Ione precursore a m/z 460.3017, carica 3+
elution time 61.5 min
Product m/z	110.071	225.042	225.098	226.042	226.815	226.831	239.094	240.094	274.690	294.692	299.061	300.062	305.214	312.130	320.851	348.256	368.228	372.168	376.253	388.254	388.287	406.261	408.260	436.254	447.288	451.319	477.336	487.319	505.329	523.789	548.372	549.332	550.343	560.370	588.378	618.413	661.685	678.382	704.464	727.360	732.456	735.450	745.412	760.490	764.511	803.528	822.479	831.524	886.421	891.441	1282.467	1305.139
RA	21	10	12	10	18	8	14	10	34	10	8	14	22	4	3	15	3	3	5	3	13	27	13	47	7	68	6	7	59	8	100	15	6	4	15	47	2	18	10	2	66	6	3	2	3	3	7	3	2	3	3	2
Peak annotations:
- y1, 451.319
- y2, 548.372
- y2^2+, 274.690
- y6^2+, 487.319
- b1, 406.261
- b2, 505.329
- b3, 618.413
- b4, 732.456
- b5, 831.524
- a2, 477.336
- a4, 704.464
- a5, 803.528
- intact tag, 305.214
Assignment: [TMTpro]-TVLNVPK[TMTpro]
P(correct): 98%
Formula: C51[13C]14H113N11[15N]4O16
Theoretical neutral mass: 1377.8841 Da
Error: -0.6 ppm
Intensity explained: 56%
Residues whose order the peaks leave open: none

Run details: In terms of species, the sample is from Bdellovibrio bacteriovorus HD100. Experimental condition: strain: HD100 and K-12 MG1655; material: cell pellet; genotype: wild type; medium: Ca/HEPES buffer. The proteins were cleaved with trypsin. Instrument = Orbitrap Fusion Lumos.